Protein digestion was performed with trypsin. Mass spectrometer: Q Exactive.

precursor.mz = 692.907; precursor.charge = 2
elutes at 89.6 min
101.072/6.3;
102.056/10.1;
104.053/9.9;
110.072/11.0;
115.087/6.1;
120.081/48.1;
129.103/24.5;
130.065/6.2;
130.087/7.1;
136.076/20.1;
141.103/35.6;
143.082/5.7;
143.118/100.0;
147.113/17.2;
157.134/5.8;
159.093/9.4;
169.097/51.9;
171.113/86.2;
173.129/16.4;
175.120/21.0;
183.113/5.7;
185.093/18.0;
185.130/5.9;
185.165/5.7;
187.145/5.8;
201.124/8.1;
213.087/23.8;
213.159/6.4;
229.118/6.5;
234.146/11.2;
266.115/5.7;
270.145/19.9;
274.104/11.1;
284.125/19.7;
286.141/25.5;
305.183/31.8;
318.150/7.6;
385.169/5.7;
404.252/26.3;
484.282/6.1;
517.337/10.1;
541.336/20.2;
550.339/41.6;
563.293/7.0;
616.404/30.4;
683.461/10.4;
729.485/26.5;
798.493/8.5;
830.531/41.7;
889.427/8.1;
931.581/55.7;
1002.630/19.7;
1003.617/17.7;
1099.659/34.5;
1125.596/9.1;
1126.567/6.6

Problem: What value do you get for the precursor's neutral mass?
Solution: With 1.00728 as the proton mass, (m/z − 1.00728) × 2 = 1383.799 Da.

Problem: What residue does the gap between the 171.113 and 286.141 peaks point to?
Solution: Peak-to-peak difference 115.028; matches aspartate (D), residue mass 115.027.

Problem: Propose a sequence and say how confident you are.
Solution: GLDPATTLVIVASK
Estimated confidence: 0.99

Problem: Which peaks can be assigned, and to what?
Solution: 147.113: y1, 234.146: y2, 305.183: y3, 404.252: y4, 517.337: y5, 616.404: y6, 729.485: y7, 830.531: y8, 931.581: y9, 1002.630: y10, 1099.659: y11, 550.339: y11++, 171.113: b2, 286.141: b3, 129.103: y1-H2O, 130.087: y1-NH3, 541.336: y11-H2O++, 143.118: a2, 141.103: int(PA-CO), 169.097: int(PA), 185.093: int(DP-CO), 185.165: int(LV-CO), 201.124: int(LD-CO), 213.087: int(DP), 213.159: int(LV), 229.118: int(LD), 270.145: int(PAT), 284.125: int(DPA)

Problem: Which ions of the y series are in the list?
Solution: y1, y2, y3, y4, y5, y6, y7, y8, y9, y10 and y11.